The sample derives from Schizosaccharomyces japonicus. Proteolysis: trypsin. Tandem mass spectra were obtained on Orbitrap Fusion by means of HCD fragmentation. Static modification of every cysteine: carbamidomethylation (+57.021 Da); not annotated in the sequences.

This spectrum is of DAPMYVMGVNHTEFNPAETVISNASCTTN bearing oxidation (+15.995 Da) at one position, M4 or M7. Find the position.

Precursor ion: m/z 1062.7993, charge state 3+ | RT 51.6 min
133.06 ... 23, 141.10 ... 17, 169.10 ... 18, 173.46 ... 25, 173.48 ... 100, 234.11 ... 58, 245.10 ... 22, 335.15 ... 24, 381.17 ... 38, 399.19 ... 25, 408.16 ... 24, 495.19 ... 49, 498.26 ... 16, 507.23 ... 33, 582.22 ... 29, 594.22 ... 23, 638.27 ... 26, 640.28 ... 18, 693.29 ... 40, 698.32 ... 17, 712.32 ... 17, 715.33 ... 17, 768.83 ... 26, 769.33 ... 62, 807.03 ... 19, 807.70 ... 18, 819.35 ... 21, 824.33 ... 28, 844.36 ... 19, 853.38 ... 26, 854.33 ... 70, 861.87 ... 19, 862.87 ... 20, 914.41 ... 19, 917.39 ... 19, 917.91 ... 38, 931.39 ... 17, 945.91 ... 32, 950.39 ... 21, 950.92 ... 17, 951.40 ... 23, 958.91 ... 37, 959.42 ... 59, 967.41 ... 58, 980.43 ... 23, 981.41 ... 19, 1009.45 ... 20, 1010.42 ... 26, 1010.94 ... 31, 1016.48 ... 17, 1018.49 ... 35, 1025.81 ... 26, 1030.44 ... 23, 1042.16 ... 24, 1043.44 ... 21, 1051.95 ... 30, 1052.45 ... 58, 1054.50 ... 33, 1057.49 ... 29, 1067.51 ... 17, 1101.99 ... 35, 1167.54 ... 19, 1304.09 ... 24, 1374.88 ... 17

Supporting ion data: b5 at 594.22 and b6 at 693.29. Fit: M4, not M7. The site is M4, that is, DAPM(ox)YVMGVNHTEFNPAETVISNASCTTN.

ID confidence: near certain, 99%
Labelled peaks: y1 133.06, y2 234.11, y3 335.15, internal-PAET 399.19, internal-PM(ox)Y 408.16, y4 495.19, internal-PAETV 498.26, internal-PM(ox)YV 507.23, y5 582.22, b5 594.22, internal-PM(ox)YVM 638.27, b6 693.29, b7 824.33, y8 854.33, b15^2+ 861.87, b17^2+ 945.91, y9-17 950.39, y9-17 isotope 951.40, y9 967.41, b9 980.43, b18^2+ 1010.42, b19-18^2+ 1051.95, b19-17^2+ 1052.45, b20-17^2+ 1101.99, y11 1167.54